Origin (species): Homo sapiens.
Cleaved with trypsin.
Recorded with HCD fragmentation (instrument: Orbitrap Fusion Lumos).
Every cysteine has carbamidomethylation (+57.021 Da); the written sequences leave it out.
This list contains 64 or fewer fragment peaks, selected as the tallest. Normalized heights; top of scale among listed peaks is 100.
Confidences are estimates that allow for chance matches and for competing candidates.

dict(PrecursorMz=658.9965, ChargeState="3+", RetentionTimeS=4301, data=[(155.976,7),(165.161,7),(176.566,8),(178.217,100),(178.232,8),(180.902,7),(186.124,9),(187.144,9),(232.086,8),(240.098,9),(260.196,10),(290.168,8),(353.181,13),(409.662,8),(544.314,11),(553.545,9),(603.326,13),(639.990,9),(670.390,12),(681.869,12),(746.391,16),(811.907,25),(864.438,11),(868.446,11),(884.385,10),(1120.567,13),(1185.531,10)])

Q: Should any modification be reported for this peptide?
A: Yes, this peptide has cyclisation to pyroglutamate on the N-terminus and a diglycine remnant of ubiquitin on K6.

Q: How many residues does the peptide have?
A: A total of 15 residues.

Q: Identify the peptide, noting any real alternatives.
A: [Gln->pyro-Glu]-QQIMEK[GG]HYGFNEILK (0.95)

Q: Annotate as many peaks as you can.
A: y3++ = 187.144; b2 = 240.098; y2 = 260.196; b3 = 353.181; y10++ = 681.869; y11++ = 746.391; y12++ = 811.907; y13++ = 868.446; y9 = 1120.567

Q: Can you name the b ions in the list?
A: b2 and b3.

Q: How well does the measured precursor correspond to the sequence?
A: Against the calculated m/z of 658.9963, the error is +0.4 ppm.